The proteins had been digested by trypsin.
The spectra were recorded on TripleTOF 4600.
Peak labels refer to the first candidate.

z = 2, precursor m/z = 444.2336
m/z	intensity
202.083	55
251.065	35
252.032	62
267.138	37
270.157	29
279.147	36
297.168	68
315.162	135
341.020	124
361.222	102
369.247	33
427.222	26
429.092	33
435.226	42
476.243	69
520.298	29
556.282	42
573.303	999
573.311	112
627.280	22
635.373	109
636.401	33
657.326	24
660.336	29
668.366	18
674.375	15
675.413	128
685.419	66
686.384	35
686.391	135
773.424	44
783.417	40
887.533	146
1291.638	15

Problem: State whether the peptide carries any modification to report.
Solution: No, none to report.

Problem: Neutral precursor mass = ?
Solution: That works out to 886.453 Da: (m/z − 1.00728) × 2.

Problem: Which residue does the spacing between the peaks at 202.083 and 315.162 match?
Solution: Subtraction gives 113.079, which matches the residue mass of leucine or isoleucine (L/I) (113.084).

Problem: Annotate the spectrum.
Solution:
202.08: b(2)
315.16: b(3)
361.22: y(3)
435.23: p-H2O^2
476.24: y(4)
556.28: y(5)-NH3
573.30: y(5)
668.37: y(6)-H2O
686.38: y(6)
773.42: y(7)

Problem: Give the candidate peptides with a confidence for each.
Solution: NSLPDSVR [very high, 99%]

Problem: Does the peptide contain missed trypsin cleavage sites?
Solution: Count: 0.

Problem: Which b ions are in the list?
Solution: b2 and b3.